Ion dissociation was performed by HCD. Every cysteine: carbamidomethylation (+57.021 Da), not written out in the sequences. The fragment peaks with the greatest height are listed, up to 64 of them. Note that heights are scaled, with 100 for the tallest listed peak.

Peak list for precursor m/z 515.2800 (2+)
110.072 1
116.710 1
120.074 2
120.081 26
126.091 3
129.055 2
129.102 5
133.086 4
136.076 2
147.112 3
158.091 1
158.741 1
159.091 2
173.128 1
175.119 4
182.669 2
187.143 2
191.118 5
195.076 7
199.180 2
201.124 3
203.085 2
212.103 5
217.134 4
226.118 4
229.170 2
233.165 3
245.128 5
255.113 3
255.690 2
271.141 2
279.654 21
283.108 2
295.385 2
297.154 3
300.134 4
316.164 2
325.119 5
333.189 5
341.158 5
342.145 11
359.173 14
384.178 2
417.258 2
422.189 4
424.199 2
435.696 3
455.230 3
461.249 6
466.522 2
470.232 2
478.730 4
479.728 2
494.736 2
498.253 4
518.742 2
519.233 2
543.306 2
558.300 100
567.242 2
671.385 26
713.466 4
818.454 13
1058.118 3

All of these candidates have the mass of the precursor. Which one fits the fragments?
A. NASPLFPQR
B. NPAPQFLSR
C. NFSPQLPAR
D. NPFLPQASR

Answer: D, NPFLPQASR. The b and y ions that match come to 1 for A, 3 for B, 1 for C and 9 for D.

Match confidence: 0.99
Fragment matches:
175.119 y(1)
333.189 y(3)
461.249 y(4)
558.300 y(5)
279.654 y(5)++
671.385 y(6)
818.454 y(7)
212.103 b(2)
359.173 b(3)
158.091 y(1)-NH3
245.128 y(2)-NH3
316.164 y(3)-NH3
271.141 y(5)-NH3++
195.076 b(2)-NH3
341.158 b(3)-H2O
342.145 b(3)-NH3
455.230 b(4)-NH3
226.118 internal PQ
120.081 Imm-F